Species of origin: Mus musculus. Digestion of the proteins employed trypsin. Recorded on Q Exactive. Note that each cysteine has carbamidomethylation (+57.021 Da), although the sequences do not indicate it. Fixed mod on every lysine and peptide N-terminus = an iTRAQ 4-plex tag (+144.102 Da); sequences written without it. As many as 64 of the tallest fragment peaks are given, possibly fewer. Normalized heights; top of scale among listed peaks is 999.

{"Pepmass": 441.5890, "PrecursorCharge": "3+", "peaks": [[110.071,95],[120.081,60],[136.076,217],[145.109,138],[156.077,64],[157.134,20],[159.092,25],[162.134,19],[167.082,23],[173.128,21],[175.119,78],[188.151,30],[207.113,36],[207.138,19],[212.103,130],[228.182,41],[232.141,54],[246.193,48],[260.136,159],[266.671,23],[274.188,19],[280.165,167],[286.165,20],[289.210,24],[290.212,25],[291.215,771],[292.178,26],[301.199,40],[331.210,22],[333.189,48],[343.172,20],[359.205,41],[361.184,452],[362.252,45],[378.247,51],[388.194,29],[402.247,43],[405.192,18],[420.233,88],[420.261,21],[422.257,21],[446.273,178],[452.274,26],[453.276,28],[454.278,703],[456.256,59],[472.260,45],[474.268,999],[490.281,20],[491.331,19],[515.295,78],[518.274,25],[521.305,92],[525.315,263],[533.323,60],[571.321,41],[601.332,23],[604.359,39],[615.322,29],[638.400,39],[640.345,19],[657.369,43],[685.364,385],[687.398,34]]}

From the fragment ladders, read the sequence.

The neutral mass calculated from the precursor m/z 441.5890 and charge 3+ is 1321.745 Da.

Beginning at water plus a proton (19.018), read the y ions from the C-terminus:
y1 291.215: +272.197 = K(+144.10)
y2 454.278: +163.063 = Y
y3 525.315: +71.037 = A
y4 638.400: +113.085 = L/I
MH+ - last y ion: 684.35 = an unread stretch

Start at 1.007 (a proton) and follow the b series from the N-terminus:
b1 232.141: +231.134 = S with the terminal +144.10
b2 361.184: +129.043 = E
b3 474.268: +113.084 = L/I
b4 571.321: +97.053 = P
b5 685.364: +114.043 = N

Sequence matched: SELPNLAYK (theoretical mass 1321.749 Da). Caveat: nothing in these steps tells L from I.

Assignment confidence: 0.99
Labelled peaks:
- Y immonium, 136.076
- tag ion, 145.109
- internal PN, 212.103
- b1, 232.141
- y1-NH3, 274.188
- y1, 291.215
- a2, 333.189
- b2-H2O, 343.172
- b2, 361.184
- a3, 446.273
- y2, 454.278
- b3-H2O, 456.256
- b3, 474.268
- y3, 525.315
- b4, 571.321
- y4, 638.400
- a5, 657.369
- b5, 685.364